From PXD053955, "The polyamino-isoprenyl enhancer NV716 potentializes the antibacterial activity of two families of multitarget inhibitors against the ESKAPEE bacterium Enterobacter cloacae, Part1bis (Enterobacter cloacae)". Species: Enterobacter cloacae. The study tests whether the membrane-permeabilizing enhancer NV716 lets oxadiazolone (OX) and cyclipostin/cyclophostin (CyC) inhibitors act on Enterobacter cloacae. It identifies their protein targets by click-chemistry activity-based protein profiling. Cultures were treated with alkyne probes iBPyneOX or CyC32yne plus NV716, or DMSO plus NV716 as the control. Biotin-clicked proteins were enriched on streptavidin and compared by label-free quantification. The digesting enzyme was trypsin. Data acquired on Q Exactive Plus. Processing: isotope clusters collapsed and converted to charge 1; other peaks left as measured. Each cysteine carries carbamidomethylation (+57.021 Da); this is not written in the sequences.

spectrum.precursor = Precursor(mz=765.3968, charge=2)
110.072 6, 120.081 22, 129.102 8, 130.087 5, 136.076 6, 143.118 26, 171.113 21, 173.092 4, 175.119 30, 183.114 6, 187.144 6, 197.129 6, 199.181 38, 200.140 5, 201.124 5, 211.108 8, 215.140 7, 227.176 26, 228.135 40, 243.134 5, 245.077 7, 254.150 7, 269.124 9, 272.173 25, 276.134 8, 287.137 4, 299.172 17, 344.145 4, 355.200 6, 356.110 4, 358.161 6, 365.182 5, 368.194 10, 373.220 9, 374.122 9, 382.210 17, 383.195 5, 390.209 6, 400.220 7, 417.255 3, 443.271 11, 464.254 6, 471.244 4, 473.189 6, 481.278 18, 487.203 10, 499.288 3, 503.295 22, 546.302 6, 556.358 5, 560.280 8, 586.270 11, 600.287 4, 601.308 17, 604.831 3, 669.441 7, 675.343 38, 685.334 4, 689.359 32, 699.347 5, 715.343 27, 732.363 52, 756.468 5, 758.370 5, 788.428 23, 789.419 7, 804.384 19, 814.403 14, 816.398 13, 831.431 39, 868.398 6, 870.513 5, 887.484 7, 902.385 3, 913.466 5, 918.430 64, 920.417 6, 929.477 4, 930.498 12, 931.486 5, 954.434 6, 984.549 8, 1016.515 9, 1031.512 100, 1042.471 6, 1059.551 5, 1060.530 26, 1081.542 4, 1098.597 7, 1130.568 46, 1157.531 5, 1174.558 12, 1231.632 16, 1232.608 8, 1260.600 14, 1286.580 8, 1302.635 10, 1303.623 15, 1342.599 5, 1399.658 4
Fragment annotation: 175.119 [y1] | 417.255 [y3] | 546.302 [y4] | 675.343 [y5] | 732.363 [y6] | 831.431 [y7] | 930.498 [y8] | 1059.551 [y9] | 1174.558 [y10] | 1303.623 [y11] | 227.176 [b2] | 471.244 [b4] | 600.287 [b5] | 699.347 [b6] | 715.343 [y6-17] | 814.403 [y7-17] | 913.466 [y8-17] | 1157.531 [y10-17] | 1286.580 [y11-17] | 1399.658 [y12-17] | 199.181 [a2] | 344.145 [DEV internal] | 356.110 [EDE-18 internal] | 358.161 [LED internal] | 374.122 [EDE internal] | 473.189 [EDEV internal] | 487.203 [LEDE internal]
Putative IDs:
  ILEDEVVGEEAK[Carbamyl]R (prob. 90%)
Chemical formula: C64H108N18O25
Mass error: +3.8 ppm
Precursor neutral mass: 1528.779 Da